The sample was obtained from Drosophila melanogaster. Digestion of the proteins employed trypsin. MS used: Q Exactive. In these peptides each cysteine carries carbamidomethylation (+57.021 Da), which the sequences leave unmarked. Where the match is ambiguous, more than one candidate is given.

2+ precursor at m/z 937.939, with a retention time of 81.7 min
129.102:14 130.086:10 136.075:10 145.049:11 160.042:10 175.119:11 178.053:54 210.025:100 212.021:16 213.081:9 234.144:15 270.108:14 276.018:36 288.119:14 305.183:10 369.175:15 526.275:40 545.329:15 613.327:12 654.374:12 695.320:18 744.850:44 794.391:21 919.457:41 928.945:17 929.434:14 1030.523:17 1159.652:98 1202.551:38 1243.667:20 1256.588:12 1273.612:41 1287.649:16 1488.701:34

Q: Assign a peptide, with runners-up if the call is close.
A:
  DATVSQAGDHVVMMGAASK: very high

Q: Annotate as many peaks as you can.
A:
| m/z | ion |
|---|---|
| 744.850 | y15²⁺ |
| 1273.612 | y13 |
| 1202.551 | y12 |
| 1488.701 | y15 |
| 794.391 | y8 |
| 695.320 | y7 |
| 1030.523 | y10 |
| 928.945 | p-H2O²⁺ |
| 369.175 | b4-H2O |
| 234.144 | y2 |
| 129.102 | y1-H2O |
| 270.108 | b3-H2O |
| 929.434 | p-NH3²⁺ |
| 288.119 | b3 |
| 1256.588 | y13-NH3 |
| 130.086 | y1-NH3 |
| 305.183 | y3 |

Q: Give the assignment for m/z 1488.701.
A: The ion y15 gives the peak at m/z 1488.701; it corresponds to the last 15 residues (SQAGDHVVMMGAASK), charge 1+.

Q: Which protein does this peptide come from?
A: Protein hu-li tai shao (hts, Q02645), residues 541 to 559; it is shared, with other genes numbering 3.

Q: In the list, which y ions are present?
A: y2, y3, y7, y8, y10, y12, y13 and y15.